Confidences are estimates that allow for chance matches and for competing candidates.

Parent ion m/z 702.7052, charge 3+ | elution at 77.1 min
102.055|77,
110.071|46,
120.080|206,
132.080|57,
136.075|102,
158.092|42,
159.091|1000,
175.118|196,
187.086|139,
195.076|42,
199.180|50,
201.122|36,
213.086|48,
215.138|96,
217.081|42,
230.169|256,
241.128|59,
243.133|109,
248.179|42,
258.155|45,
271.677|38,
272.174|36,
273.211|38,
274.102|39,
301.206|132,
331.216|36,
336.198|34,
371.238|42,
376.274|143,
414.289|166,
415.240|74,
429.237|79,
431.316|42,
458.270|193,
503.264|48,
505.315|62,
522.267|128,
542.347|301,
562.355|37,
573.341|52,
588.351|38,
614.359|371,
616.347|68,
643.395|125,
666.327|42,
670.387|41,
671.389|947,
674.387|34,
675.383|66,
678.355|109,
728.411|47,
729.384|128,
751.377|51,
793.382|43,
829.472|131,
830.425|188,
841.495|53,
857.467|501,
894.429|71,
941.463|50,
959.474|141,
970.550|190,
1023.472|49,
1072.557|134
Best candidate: (+229.16)-ALQEWILETDGVSLM(+15.99)R, almost certain
Formula: C90[13C]4H153N22[15N]O29S
Mass error: -4.4 ppm
Matched intensity: 73%
Cleavages seen: 12 of 15
Taxon: Mus musculus
Assigned peaks: imm(E) 102.055, y1-NH3 158.092, imm(W) 159.091, y1 175.118, int(SL) 201.122, int(LE-CO) 215.138, int(TD) 217.081, cleaved tag 230.169, int(LE) 243.133, y2-CH4SO 258.155, a1 273.211, int(TDG) 274.102, b1 301.206, y3-CH4SO 371.238, b2 414.289, y4-CH4SO 458.270, y4 522.267, b3 542.347, y6-CH4SO 614.359, a4 643.395, b4 671.389, y6 678.355, y7-CH4SO 729.384, y7 793.382, a5 829.472, b5 857.467, y8 894.429, y9-CH4SO 959.474, b6 970.550, y9 1023.472, y10-CH4SO 1072.557

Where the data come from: Organism of origin: Mus musculus. Recorded for this sample: material: CD4+ T cell blasts; extract: streptavidin affinity purification; mixed: p110δ-AviTag vs control pull-down, unstimulated vs TCR-stimulated. Proteins were proteolysed with trypsin. MS2 spectra: HCD, acquired on Q Exactive Plus.